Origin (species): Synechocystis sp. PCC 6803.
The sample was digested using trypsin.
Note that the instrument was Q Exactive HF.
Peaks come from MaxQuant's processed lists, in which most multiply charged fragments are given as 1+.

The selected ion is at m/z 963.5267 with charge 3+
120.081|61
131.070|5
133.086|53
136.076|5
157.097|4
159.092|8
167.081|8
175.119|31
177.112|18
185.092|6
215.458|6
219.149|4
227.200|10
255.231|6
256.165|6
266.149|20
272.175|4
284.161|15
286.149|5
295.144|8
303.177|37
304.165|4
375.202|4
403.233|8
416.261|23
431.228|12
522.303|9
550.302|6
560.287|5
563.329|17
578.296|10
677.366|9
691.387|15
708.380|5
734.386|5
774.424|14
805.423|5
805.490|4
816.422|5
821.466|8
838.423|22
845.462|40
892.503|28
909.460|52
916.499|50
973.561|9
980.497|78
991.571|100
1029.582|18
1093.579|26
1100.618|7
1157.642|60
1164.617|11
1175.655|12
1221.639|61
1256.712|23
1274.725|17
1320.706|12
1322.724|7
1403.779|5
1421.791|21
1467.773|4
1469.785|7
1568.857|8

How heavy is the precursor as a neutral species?
2887.558 Da, obtained as 3 × (m/z − 1.00728).

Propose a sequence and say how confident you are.
WLAVHTLAVPSVFFVGAIAAM(ox)QFIQR
Match confidence: very strong

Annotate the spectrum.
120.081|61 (imm. F)
131.070|5 (n/a)
133.086|53 (n/a)
136.076|5 (n/a)
157.097|4 (int(VG))
159.092|8 (imm. W)
167.081|8 (int(PS-H2O))
175.119|31 (y1)
177.112|18 (n/a)
185.092|6 (int(PS))
215.458|6 (n/a)
219.149|4 (n/a)
227.200|10 (n/a)
255.231|6 (n/a)
256.165|6 (int(AIA))
266.149|20 (int(VPS-H2O))
272.175|4 (a2)
284.161|15 (int(VPS))
286.149|5 (y2-NH3)
295.144|8 (int(FF))
303.177|37 (y2)
304.165|4 (int(FVG))
375.202|4 (int(FVGA))
403.233|8 (n/a)
416.261|23 (y3)
431.228|12 (int(PSVF))
522.303|9 (n/a)
550.302|6 (n/a)
560.287|5 (n/a)
563.329|17 (y4)
578.296|10 (int(PSVFF))
677.366|9 (int(PSVFFV))
691.387|15 (y5)
708.380|5 (b6)
734.386|5 (y13++)
774.424|14 (y6-CH4SO)
805.423|5 (n/a)
805.490|4 (n/a)
816.422|5 (n/a)
821.466|8 (b7)
838.423|22 (y6)
845.462|40 (y7-CH4SO)
892.503|28 (b8)
909.460|52 (y7)
916.499|50 (y8-CH4SO)
973.561|9 (b9-H2O)
980.497|78 (y8)
991.571|100 (b9)
1029.582|18 (y9-CH4SO)
1093.579|26 (y9)
1100.618|7 (y10-CH4SO)
1157.642|60 (b11-H2O)
1164.617|11 (y10)
1175.655|12 (b11)
1221.639|61 (y11)
1256.712|23 (b12-H2O)
1274.725|17 (b12)
1320.706|12 (y12)
1322.724|7 (n/a)
1403.779|5 (b13-H2O)
1421.791|21 (b13)
1467.773|4 (y13)
1469.785|7 (n/a)
1568.857|8 (b14)

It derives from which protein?
Cytochrome b559 subunit beta (psbF, P09191), residues 19 to 44.

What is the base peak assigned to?
The signal at m/z 991.571 is annotated b9: the first 9 residues (WLAVHTLAV), charge 1+.

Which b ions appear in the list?
b6, b7, b8, b9, b11, b12, b13 and b14.

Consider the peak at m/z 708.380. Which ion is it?
For m/z 708.380, the assignment is b6: the first 6 residues (WLAVHT), charge 1+.